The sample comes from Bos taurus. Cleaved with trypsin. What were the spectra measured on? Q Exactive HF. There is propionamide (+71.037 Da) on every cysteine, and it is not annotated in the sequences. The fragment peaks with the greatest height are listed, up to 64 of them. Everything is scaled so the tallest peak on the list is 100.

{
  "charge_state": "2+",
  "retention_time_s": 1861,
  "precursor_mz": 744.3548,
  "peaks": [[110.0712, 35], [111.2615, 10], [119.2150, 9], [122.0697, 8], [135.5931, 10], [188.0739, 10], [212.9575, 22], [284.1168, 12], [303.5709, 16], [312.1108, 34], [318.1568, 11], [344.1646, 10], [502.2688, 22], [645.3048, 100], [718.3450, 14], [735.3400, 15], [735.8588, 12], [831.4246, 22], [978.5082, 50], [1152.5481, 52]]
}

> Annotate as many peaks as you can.
110.0712 = imm H | 284.1168 = int HC-CO | 312.1108 = int HC | 318.1568 = b3-H2O | 502.2688 = y5 | 645.3048 = y11^2 | 718.3450 = y7 | 735.3400 = prec-H2O^2 | 831.4246 = y8 | 978.5082 = y9 | 1152.5481 = y10

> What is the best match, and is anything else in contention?
1. TPHCFLTDQGAAR 99%

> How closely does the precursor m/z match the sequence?
Since the calculated m/z is 744.3566, the error works out to -2.5 ppm.